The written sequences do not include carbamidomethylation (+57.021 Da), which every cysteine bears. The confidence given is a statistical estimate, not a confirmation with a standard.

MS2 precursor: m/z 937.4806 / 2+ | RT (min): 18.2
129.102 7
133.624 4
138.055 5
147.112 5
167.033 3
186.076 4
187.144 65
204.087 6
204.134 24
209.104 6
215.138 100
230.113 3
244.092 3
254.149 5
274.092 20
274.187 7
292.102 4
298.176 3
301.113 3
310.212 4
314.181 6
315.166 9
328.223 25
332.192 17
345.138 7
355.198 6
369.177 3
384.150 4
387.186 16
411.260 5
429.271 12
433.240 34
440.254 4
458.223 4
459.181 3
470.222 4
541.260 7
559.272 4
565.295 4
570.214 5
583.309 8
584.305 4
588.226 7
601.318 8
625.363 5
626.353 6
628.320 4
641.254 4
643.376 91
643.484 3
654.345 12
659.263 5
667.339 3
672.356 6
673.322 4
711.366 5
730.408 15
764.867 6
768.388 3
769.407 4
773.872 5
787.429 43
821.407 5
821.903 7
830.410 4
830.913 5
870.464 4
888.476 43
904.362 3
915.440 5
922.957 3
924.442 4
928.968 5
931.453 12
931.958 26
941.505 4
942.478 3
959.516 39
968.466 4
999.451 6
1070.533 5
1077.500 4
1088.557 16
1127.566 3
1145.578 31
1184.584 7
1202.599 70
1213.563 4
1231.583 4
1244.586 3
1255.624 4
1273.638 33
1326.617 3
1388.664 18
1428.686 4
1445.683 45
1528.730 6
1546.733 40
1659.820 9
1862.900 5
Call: TLLTGDAGGEATGSPLTQGK (almost certain)
Mods: none | Formula: C78H132N22O31 | Calculated mass: 1872.9429 Da | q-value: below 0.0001 | Neutral mass: 1872.947 Da
Interpreted peaks:
215.138 → b2
643.376 → y6
1202.599 → y13
187.144 → a2
1445.683 → y16
888.476 → y9
787.429 → y8
1546.733 → y17
959.516 → y10
433.240 → y4
1273.638 → y14
1145.578 → y12
328.223 → b3
204.134 → y2
1388.664 → y15
332.192 → y3
387.186 → int(LTGD)
1088.557 → y11
730.408 → y7
429.271 → b4
654.345 → b7-H2O
315.166 → y3-NH3
1659.820 → y18
601.318 → b6
583.309 → b6-H2O
345.138 → int(TGDA)
129.102 → y1-H2O
821.903 → y18-NH3++
1184.584 → y13-H2O
355.198 → int(GSPL)
764.867 → y17-H2O++
1528.730 → y17-H2O
672.356 → b7
314.181 → y3-H2O
626.353 → y6-NH3
773.872 → y17++
411.260 → b4-H2O
821.407 → y18-H2O++
625.363 → y6-H2O
915.440 → b10
147.112 → y1
830.913 → y18++ isotope
711.366 → b8-H2O
928.968 → prec-NH3++
628.320 → y14-H2O++
870.464 → y9-H2O
941.505 → y10-H2O
1213.563 → b14-H2O
1231.583 → b14
968.466 → b11-H2O
830.410 → y18++
1255.624 → y14-H2O
310.212 → b3-H2O
1127.566 → y12-H2O
298.176 → int(SPL)
230.113 → int(TQ)
244.092 → int(GDA)
768.388 → b9-H2O
301.113 → int(GDAG)

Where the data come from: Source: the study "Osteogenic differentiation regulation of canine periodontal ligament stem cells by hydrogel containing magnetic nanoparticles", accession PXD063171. The sample was sourced from Canis lupus lupus. Conditions of this sample: material: periodontal ligament stem cells. The digestion used trypsin. Acquired on Q Exactive.